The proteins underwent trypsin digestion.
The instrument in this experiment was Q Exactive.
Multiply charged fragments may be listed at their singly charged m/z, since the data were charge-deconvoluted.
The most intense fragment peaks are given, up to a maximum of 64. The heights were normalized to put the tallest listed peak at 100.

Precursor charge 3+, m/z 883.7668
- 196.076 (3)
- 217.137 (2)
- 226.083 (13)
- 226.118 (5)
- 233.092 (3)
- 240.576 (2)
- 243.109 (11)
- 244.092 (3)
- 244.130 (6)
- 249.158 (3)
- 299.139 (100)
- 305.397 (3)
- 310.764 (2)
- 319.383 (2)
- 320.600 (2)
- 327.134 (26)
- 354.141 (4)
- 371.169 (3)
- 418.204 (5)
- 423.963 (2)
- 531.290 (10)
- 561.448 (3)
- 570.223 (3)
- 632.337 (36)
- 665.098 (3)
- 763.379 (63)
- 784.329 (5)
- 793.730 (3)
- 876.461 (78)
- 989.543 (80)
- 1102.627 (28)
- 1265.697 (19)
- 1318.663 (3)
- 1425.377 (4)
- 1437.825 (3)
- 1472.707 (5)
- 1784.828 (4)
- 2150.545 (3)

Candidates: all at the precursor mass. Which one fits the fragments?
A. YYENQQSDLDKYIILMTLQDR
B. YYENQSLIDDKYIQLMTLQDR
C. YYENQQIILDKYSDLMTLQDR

YYENQQSDLDKYIILMTLQDR, candidate A.

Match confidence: 99%
Assigned peaks: a2 = 299.139, y8 = 989.543, y7 = 876.461, y6 = 763.379, y5 = 632.337, y9 = 1102.627, b2 = 327.134, y10 = 1265.697, internal EN-H2O = 226.083, internal NQ = 243.109, y4 = 531.290, internal DK = 244.130, y3 = 418.204, internal EN = 244.092, b4 = 570.223, internal NQQ = 371.169